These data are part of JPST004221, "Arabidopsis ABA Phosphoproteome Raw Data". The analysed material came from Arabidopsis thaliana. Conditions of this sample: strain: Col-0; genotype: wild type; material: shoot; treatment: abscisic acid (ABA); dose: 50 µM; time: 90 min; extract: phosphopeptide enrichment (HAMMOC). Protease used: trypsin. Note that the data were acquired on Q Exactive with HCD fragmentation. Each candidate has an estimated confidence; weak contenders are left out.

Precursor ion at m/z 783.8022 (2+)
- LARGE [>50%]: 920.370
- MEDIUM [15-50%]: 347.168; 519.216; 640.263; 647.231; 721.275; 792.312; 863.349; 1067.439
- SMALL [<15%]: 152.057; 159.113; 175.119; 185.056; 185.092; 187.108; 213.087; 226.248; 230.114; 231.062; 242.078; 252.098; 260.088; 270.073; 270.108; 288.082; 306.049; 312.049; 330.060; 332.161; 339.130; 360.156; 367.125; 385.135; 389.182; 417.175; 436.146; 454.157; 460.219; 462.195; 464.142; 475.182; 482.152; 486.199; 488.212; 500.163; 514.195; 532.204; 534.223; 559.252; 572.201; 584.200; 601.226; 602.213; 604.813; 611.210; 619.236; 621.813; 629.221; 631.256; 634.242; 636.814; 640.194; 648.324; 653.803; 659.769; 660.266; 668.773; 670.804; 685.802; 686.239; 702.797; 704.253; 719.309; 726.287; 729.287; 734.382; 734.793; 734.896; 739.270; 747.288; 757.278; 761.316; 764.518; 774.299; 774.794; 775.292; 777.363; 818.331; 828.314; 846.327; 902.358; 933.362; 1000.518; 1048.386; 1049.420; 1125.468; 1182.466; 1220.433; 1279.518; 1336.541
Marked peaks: 175.119 [y1 +R] | 347.168 [y3 +GD] | 462.195 [y4 +D] | 519.216 [y5 +G] | 634.242 [y6 +D] | 721.275 [y7 +S] | 792.312 [y8 +A] | 863.349 [y9 +A] | 920.370 [y10 +G] | 1067.439 [y11 +F] | 534.223 [y11^2] | 1182.466 [y12 +D] | 1279.518 [y13 +P] | 640.263 [y13^2] | 1336.541 [y14 +G] | 668.773 [y14^2] | 726.287 [y15^2 +D] | 231.062 [b2 +DD] | 288.082 [b3 +G] | 385.135 [b4 +P] | 500.163 [b5 +D] | 647.231 [b6 +F] | 704.253 [b7 +G] | 775.292 [b8 +A] | 846.327 [b9 +A] | 933.362 [b10 +S] | 1048.386 [b11 +D] | 1220.433 [b13 +GD] | 774.299 [y8-H2O] | 902.358 [y10-H2O] | 1049.420 [y11-H2O] | 631.256 [y13-H2O^2] | 659.769 [y14-H2O^2] | 660.266 [y14-NH3^2] | 270.073 [b3-H2O] | 367.125 [b4-H2O] | 482.152 [b5-H2O] | 629.221 [b6-H2O] | 686.239 [b7-H2O] | 757.278 [b8-H2O] | 828.314 [b9-H2O] | 260.088 [a3] | 619.236 [a6] | 818.331 [a9] | 774.794 [p-H2O^2] | 185.092 [int. PD-CO] | 213.087 [int. PD] | 230.114 [int. AAS] | 270.108 [int. DGP] | 360.156 [int. PDF] | 417.175 [int. GPDF] | 488.212 [int. PDFGA] | 559.252 [int. PDFGAA]
Candidate: DDGPDFGAASDGDGDR - very strong
Error: +2.1 ppm | Matched intensity: 80% | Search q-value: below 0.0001 | Protein: phosphoglucomutase (alpha-D-glucose-1,6-bisphosphate-dependent) (AN1_LOCUS25431, A0A654GA32) | Precursor neutral mass: 1565.590 Da